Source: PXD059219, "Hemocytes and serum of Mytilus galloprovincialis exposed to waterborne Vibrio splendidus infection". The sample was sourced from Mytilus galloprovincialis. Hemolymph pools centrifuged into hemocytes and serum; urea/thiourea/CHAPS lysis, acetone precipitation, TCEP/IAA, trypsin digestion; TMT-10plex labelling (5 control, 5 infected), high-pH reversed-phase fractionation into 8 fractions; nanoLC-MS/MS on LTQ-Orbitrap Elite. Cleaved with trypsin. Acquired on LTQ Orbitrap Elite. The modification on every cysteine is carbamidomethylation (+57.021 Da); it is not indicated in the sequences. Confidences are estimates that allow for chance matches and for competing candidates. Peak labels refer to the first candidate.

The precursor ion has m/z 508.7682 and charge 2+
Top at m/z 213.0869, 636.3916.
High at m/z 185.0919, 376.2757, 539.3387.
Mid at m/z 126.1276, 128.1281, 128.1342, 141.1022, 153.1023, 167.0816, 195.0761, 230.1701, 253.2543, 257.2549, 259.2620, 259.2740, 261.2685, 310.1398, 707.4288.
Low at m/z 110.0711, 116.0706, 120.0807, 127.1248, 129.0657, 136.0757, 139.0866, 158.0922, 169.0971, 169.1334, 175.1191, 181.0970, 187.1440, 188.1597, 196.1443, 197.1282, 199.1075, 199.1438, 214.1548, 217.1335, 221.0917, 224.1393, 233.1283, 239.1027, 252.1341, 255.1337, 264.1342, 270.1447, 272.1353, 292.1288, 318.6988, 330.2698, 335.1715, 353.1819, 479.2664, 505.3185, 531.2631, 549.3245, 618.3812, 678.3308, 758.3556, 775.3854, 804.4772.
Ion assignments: y1 at 175.1191, y5 at 531.2631, y6 at 678.3308, y7 at 775.3854, y1-NH3 at 158.0922, y2-NH3 at 272.1353, y7-NH3 at 758.3556, b2-H2O at 224.1393, a2 at 214.1548, F immonium at 120.0807
Interpretation: QLPFGNANR
How sure: probable, 90%
Modifications: none; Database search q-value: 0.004; Protein's organism: Mytilus galloprovincialis; Precursor neutral mass: 1015.522 Da; Residues whose order the peaks leave open: Q1-L2, G5-N8